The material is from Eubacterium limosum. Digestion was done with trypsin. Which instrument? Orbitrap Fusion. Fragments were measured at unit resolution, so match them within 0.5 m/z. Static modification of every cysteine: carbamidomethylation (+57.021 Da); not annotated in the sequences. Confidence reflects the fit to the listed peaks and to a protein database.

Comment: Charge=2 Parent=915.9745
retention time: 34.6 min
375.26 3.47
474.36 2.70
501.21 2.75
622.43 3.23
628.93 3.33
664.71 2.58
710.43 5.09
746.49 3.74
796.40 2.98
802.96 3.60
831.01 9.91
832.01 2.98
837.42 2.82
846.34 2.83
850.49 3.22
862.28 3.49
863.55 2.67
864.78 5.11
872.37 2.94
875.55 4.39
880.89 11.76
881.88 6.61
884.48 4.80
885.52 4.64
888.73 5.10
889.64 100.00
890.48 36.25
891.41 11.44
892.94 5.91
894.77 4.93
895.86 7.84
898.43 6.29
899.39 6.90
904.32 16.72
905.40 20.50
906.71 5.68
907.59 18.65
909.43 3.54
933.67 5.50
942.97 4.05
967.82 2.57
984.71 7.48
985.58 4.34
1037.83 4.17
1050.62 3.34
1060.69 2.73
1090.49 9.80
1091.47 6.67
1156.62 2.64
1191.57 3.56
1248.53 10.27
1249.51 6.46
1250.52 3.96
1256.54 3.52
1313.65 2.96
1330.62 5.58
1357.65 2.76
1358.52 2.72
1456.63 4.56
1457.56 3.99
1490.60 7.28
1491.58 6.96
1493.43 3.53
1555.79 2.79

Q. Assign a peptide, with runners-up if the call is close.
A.
- GLGIGGQGTGEPWFVVEK 0.99

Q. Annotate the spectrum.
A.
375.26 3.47 y_3
474.36 2.70 y_4
501.21 2.75 n/a
622.43 3.23 n/a
628.93 3.33 n/a
664.71 2.58 n/a
710.43 5.09 n/a
746.49 3.74 n/a
796.40 2.98 n/a
802.96 3.60 n/a
831.01 9.91 y_16²⁺
832.01 2.98 n/a
837.42 2.82 n/a
846.34 2.83 n/a
850.49 3.22 n/a
862.28 3.49 n/a
863.55 2.67 n/a
864.78 5.11 n/a
872.37 2.94 n/a
875.55 4.39 n/a
880.89 11.76 n/a
881.88 6.61 n/a
884.48 4.80 n/a
885.52 4.64 n/a
888.73 5.10 n/a
889.64 100.00 n/a
890.48 36.25 n/a
891.41 11.44 n/a
892.94 5.91 n/a
894.77 4.93 n/a
895.86 7.84 n/a
898.43 6.29 n/a
899.39 6.90 a_11
904.32 16.72 y_7
905.40 20.50 n/a
906.71 5.68 n/a
907.59 18.65 n/a
909.43 3.54 b_11-H2O
933.67 5.50 n/a
942.97 4.05 n/a
967.82 2.57 n/a
984.71 7.48 n/a
985.58 4.34 n/a
1037.83 4.17 n/a
1050.62 3.34 n/a
1060.69 2.73 n/a
1090.49 9.80 y_9
1091.47 6.67 y_9 isotope
1156.62 2.64 n/a
1191.57 3.56 y_10
1248.53 10.27 y_11
1249.51 6.46 y_11 isotope
1250.52 3.96 n/a
1256.54 3.52 n/a
1313.65 2.96 n/a
1330.62 5.58 n/a
1357.65 2.76 b_14
1358.52 2.72 n/a
1456.63 4.56 b_15
1457.56 3.99 b_15 isotope
1490.60 7.28 y_14
1491.58 6.96 y_14 isotope
1493.43 3.53 n/a
1555.79 2.79 b_16

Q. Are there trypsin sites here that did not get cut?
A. No missed cleavages.

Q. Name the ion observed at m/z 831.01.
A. m/z: 831.01 | Ion: y_16²⁺ | Description: the last 16 residues (GIGGQGTGEPWFVVEK), charge 2+

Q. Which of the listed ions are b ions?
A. b14, b15 and b16.